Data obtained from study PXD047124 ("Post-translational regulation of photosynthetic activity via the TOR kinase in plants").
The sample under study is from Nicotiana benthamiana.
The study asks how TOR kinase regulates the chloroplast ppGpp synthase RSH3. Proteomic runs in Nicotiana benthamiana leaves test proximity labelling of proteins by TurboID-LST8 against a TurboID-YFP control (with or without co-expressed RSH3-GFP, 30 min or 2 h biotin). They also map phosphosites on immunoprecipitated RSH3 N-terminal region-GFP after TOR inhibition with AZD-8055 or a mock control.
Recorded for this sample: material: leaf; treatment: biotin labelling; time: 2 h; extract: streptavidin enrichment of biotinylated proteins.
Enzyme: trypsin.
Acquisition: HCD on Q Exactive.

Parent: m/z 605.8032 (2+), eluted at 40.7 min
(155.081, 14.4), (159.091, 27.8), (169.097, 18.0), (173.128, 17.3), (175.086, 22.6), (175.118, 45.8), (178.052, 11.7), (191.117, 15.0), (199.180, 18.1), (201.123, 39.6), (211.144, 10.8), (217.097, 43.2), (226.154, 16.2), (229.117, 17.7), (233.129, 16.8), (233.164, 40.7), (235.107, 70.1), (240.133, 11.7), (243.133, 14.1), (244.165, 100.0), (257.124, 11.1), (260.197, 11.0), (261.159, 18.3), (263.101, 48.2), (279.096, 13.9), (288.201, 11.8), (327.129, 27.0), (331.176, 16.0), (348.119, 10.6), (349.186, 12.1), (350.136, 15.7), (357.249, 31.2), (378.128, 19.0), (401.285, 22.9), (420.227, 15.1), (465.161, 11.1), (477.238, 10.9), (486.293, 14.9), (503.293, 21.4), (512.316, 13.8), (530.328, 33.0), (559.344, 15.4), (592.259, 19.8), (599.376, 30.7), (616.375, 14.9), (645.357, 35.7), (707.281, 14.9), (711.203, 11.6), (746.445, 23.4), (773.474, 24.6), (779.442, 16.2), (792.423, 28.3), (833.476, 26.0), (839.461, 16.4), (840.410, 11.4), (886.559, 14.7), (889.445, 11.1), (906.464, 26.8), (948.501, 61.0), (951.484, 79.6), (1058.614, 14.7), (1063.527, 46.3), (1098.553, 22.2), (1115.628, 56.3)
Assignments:
244.165,y2
357.249,y3
486.293,y4
599.376,y5
746.445,y6
833.476,y7
948.501,y8
1063.527,y9
263.101,b2
378.128,b3
465.161,b4
226.154,y2-H2O
235.107,a2
350.136,a3
ID: FDDSFLELPK 0.99
Modifications: none | Molecular formula: C57H83N11O18 | Calculated mass: 1209.5918 Da | Precursor mass error: +0.1 ppm | Matched intensity: 32% | Bonds covered: 8 of 9 | Observed mass: 1209.592 Da